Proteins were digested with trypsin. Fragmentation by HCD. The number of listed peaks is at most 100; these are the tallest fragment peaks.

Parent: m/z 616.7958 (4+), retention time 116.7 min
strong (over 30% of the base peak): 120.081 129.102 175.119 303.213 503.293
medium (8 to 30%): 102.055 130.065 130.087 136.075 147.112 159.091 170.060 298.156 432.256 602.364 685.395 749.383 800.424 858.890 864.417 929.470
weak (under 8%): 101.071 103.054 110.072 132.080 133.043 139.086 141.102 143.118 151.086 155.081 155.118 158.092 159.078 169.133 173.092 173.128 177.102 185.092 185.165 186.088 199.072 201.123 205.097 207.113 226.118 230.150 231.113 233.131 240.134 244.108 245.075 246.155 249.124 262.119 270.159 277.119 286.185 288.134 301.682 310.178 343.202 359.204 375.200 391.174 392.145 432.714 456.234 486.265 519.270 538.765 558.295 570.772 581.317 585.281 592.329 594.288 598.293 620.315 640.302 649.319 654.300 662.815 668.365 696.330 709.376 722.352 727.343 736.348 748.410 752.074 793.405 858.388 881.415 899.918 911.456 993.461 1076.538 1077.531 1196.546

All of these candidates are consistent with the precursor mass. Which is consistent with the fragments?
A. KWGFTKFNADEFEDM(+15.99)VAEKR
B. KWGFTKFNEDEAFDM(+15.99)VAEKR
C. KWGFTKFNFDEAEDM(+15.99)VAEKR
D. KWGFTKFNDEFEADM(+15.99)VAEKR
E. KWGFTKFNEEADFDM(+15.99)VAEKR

The answer is KWGFTKFNADEFEDM(+15.99)VAEKR, option A.

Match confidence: 99%
Interpreted peaks:
102.055 → immonium E
120.081 → immonium F
158.092 → b2^2
159.091 → immonium W
175.119 → y1
177.102 → int GF-CO
186.088 → int NA
205.097 → int GF
230.150 → int TK
231.113 → int FT-H2O
244.108 → int WG
245.075 → int DE
249.124 → int FT
262.119 → int FN
277.119 → int EF
286.185 → y2-NH3
298.156 → b2-NH3
301.682 → y5^2
303.213 → y2
343.202 → y6-CH4SO^2
375.200 → y6^2
391.174 → int WGF
392.145 → int DEF
432.256 → y3
432.714 → y7^2
486.265 → y4-NH3
503.293 → y4
519.270 → b4
570.772 → y9^2
598.293 → b10^2
602.364 → y5
620.315 → b5
654.300 → b11-NH3^2
662.815 → b11^2
685.395 → y6-CH4SO
727.343 → b12-H2O^2
736.348 → b12^2
748.410 → b6
749.383 → y6
800.424 → y7-CH4SO
858.388 → b14^2
858.890 → y14^2
864.417 → y7
929.470 → y8-CH4SO
993.461 → y8
1076.538 → y9-CH4SO